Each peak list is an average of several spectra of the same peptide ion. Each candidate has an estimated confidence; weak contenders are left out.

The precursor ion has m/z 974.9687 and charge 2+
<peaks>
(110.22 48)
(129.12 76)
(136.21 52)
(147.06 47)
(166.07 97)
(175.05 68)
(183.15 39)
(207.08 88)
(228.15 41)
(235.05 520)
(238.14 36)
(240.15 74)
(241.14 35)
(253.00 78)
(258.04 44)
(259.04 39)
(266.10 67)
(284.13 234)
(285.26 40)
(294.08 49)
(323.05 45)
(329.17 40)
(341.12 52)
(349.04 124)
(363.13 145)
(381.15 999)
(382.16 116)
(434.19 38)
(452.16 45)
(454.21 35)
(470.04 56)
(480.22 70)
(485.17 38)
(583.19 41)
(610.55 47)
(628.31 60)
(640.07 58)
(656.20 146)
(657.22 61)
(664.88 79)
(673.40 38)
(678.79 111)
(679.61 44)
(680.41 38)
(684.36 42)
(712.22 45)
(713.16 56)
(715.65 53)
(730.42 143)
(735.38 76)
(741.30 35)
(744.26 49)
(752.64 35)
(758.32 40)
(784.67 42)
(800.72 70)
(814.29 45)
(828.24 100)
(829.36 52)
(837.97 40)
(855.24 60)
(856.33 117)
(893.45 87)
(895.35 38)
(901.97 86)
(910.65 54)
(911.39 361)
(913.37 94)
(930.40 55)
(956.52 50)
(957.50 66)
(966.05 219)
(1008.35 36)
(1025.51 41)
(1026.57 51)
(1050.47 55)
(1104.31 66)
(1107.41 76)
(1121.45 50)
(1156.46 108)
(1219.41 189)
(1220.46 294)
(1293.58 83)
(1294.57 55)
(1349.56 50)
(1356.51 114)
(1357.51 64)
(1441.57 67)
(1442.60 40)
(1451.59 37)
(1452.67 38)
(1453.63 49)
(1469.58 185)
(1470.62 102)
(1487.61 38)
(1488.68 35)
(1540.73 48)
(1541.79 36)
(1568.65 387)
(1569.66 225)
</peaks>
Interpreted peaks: 129.12 (y1-H2O), 147.06 (y1), 266.10 (y2-H2O), 284.13 (y2), 349.04 (b3), 363.13 (y3-H2O), 381.15 (y3), 382.16 (y3 13C), 434.19 (a4), 480.22 (y4), 628.31 (a6), 656.20 (b6), 657.22 (b6 13C), 678.79 (b12++), 730.42 (y6), 744.26 (y13++), 828.24 (b8), 829.36 (b8 13C), 856.33 (y15-H2O++ or y15-NH3++), 893.45 (y16++), 901.97 (b16++), 956.52 (y8-H2O), 966.05 (parent-H2O++), 1121.45 (y9), 1219.41 (b11), 1293.58 (y11), 1294.57 (y11 13C), 1356.51 (b12), 1357.51 (b12 13C), 1441.57 (a13), 1451.59 (b13-H2O), 1469.58 (b13), 1487.61 (y13), 1488.68 (y13 13C), 1568.65 (b14), 1569.66 (b14 13C)
Peptide candidates: {"YGQLGHGDFEDHLVPHK": "99%"}
PTMs: none; Formula: C88H125N25O26; Explained intensity: 52%; Order taken from the database: G2-Q3, G5-H6, G7-D8, F9-D11

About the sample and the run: Organism(s): Zea mays. The data were collected using HCD fragmentation. Fragment tolerance: 0.5 m/z.